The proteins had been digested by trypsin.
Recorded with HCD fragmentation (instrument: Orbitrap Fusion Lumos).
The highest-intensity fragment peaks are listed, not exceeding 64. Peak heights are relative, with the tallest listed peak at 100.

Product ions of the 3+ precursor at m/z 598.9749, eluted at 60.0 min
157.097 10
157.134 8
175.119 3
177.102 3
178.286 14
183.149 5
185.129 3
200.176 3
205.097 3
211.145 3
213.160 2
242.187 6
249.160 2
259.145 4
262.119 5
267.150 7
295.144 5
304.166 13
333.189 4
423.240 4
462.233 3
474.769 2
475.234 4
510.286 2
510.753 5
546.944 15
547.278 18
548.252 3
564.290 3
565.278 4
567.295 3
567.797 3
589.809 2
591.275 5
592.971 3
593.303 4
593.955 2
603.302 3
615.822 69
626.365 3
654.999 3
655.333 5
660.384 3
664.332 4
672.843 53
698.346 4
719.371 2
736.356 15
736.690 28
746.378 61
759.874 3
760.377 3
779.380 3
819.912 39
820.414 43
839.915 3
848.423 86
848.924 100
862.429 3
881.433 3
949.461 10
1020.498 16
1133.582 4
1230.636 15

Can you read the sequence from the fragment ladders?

The neutral mass of the precursor (m/z 598.9749, 3+) is 1793.903 Da.

Starting from water plus a proton (19.018), the y series reads from the C-terminus:
y1 175.119: +156.101 = R
y3 333.189: +158.070 = possibly A + S, or G + T
y4 462.233: +129.044 = E
y5 591.275: +129.042 = E
y6 719.371: +128.096 = K
y7 862.429: +143.058 = E(+14.02)
y8 949.461: +87.032 = S
y9 1020.498: +71.037 = A
y10 1133.582: +113.084 = L/I
y11 1230.636: +97.054 = P
Between the last y ion and the whole peptide (MH+): 564.27 = an unread stretch

b series, read from the N-terminus, beginning at a proton (1.007):
b? 157.097: +156.090 = possibly R, or G + V
b? 304.166: +147.069 = F
b? 565.278: +261.112 = possibly F + N

What the steps support is <gap 156.090>F<gap 261.112>PLASE(+14.02)KEE<gap 158.070>R; they leave the rest open. L = Leu or Ile.

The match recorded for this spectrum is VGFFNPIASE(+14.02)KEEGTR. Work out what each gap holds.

Gap 156.090 -> VG (156.090)
Gap 261.112 -> FN (261.111)
Gap 158.070 -> GT (158.069)
The peptide's calculated mass is 1793.895 Da.

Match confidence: 0.90
Marked peaks: 157.097: b2; 157.134: int. IA-CO; 175.119: y1; 177.102: int. GF-CO; 183.149: int. PI-CO; 185.129: int. IA; 205.097: int. GF; 211.145: int. PI; 262.119: int. FN; 267.150: int. FF-CO; 295.144: int. FF; 304.166: b3; 333.189: y3; 462.233: y4; 475.234: y8++; 510.753: y9++; 546.944: y14+++; 547.278: y14+++ iso1; 548.252: b5-NH3; 565.278: b5; 567.295: y10++; 567.797: y10++ iso1; 591.275: y5; 592.971: p-H2O+++; 593.303: p-NH3+++; 615.822: y11++; 664.332: y12-NH3++; 672.843: y12++; 719.371: y6; 746.378: y13++; 760.377: b14++; 819.912: y14++; 820.414: y14++ iso1; 839.915: y15-NH3++; 848.423: y15++; 848.924: y15++ iso1; 862.429: y7; 949.461: y8; 1020.498: y9; 1133.582: y10; 1230.636: y11